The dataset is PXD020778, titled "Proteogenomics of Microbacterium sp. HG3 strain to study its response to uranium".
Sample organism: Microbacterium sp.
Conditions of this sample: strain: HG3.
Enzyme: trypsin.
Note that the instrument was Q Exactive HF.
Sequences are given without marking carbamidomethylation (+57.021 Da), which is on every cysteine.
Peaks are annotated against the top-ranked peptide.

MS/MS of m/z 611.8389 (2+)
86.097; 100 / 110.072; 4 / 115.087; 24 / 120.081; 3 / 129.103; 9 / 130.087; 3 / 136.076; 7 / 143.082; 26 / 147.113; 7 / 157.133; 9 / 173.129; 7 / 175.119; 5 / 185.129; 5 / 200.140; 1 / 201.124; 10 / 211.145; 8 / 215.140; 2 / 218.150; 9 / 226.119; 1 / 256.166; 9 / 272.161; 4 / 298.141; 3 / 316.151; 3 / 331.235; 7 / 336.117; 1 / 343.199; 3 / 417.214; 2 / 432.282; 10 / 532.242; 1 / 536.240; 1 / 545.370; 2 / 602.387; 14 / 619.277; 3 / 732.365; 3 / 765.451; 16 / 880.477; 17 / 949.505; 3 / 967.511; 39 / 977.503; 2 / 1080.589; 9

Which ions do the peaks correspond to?
86.097 = immonium L/I; 115.087 = a2; 129.103 = y1-H2O; 130.087 = y1-NH3; 136.076 = immonium Y; 143.082 = b2; 147.113 = y1; 157.133 = int(AL-CO); 185.129 = int(AL); 200.140 = y2-H2O; 201.124 = y2-NH3; 215.140 = int(LT); 218.150 = y2; 256.166 = b3; 272.161 = int(ALS); 298.141 = int(LSD-H2O); 316.151 = int(LSD); 331.235 = y3; 336.117 = int(DYG); 343.199 = b4; 432.282 = y4; 545.370 = y5; 602.387 = y6; 765.451 = y7; 880.477 = y8; 949.505 = y9-H2O; 967.511 = y9; 1080.589 = y10

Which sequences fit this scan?
1. AALSDYGLTLAK: 99%